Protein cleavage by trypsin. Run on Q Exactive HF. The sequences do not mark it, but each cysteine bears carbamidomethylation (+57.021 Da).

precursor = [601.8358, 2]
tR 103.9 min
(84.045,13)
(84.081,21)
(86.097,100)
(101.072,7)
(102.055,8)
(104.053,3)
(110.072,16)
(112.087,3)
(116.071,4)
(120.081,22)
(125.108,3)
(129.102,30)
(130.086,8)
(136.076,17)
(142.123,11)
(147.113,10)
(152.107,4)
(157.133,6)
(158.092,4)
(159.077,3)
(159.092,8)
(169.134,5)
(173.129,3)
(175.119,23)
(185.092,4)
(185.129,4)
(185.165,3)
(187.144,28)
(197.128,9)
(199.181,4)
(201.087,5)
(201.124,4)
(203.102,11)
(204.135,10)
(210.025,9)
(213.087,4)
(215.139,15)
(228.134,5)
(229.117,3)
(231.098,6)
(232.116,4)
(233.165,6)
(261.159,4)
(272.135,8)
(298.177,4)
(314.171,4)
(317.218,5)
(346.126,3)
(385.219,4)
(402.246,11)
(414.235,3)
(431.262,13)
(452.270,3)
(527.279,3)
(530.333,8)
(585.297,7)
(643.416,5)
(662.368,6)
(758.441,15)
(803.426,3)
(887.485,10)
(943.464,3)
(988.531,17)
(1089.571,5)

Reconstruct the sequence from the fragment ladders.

With m/z 601.8358 and charge 2+, the precursor has a neutral mass of 1201.657 Da.

y series, reading in from the C-terminus, initial value water plus a proton (19.018):
y1 147.113: +128.095 = K
y2 204.135: +57.022 = G
y3 317.218: +113.083 = L/I
y4 431.262: +114.044 = N
y5 530.333: +99.071 = V
y6 643.416: +113.083 = L/I
y7 758.441: +115.025 = D
y8 887.485: +129.044 = E
y9 988.531: +101.046 = T
y10 1089.571: +101.040 = T
End of the y ladder to MH+: 113.09 = L/I

Peptide match LTTEDLVNLGK; calc. mass 1201.655 Da. The ladders do not distinguish L from I.

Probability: 0.99
Fragment ions: {"84.05": "immonium E-H2O", "84.08": "immonium K-NH3", "86.10": "immonium L/I", "102.06": "immonium E", "129.10": "y1-H2O", "130.09": "y1-NH3", "147.11": "y1", "185.09": "internal TT-H2O", "187.14": "a2", "197.13": "b2-H2O", "201.12": "internal DL-CO", "203.10": "internal TT", "204.14": "y2", "213.09": "internal TE-H2O", "215.14": "b2", "228.13": "internal NL", "229.12": "internal DL", "231.10": "internal TE", "298.18": "b3-H2O", "317.22": "y3", "346.13": "internal TED", "414.24": "y4-NH3", "431.26": "y4", "530.33": "y5", "643.42": "y6", "758.44": "y7", "887.49": "y8", "988.53": "y9", "1089.57": "y10"}